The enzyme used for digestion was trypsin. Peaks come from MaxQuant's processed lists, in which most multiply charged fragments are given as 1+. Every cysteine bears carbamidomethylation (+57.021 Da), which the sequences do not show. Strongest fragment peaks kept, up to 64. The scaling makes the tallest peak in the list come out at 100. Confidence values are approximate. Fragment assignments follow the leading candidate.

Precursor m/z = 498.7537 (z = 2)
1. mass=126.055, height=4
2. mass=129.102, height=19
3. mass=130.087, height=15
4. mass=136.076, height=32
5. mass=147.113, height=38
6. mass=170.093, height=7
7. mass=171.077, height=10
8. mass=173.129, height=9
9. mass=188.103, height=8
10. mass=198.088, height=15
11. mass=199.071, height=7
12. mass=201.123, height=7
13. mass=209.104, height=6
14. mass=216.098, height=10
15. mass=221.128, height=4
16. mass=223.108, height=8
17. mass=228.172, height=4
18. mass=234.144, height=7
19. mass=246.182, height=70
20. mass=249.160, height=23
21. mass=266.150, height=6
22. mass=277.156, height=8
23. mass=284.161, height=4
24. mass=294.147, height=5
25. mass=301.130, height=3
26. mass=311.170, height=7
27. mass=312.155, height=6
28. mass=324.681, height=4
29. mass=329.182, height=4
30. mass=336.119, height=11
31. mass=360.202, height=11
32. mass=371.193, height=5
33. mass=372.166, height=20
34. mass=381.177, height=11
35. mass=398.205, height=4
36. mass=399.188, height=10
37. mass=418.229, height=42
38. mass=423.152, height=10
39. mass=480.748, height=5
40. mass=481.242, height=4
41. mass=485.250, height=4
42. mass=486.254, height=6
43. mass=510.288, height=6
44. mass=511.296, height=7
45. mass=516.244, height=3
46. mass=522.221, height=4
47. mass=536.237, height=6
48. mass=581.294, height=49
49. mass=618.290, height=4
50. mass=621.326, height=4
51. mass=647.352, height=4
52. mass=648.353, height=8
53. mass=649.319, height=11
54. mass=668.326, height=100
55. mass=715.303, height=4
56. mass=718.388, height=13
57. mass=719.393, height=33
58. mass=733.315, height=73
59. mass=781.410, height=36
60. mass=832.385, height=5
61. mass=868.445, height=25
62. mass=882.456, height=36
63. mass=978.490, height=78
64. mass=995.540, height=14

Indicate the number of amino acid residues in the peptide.
The peptide has 9 residues.

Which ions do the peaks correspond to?
y1 +K at 147.113; y2 +V at 246.182; y4 +GD at 418.229; y5 +Y at 581.294; y6 +S at 668.326; y7 +L at 781.410; y8 +S at 868.445; b2 +QS at 216.098; b3 +L at 329.182; y1-H2O at 129.102; y1-NH3 at 130.087; y2-H2O at 228.172; b2-H2O at 198.088; b2-NH3 at 199.071; b3-H2O at 311.170; b3-NH3 at 312.155; b4-H2O at 398.205; b4-NH3 at 399.188; b6-H2O at 618.290; b7-H2O at 733.315; b8-H2O at 832.385; a2 at 188.103; int SL-CO at 173.129; int SL at 201.123; int YGD at 336.119; int SYGD at 423.152; imm(Y) at 136.076

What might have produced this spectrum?
QSLSYGDVK
Posterior probability: 0.99
Other contenders: none close

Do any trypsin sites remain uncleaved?
Count: 0.

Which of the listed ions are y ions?
y1, y2, y4, y5, y6, y7 and y8.

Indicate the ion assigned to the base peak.
Ion y6 is the peak at m/z 668.326: the last 6 residues (SYGDVK), charge 1+.

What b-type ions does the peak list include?
b2 and b3.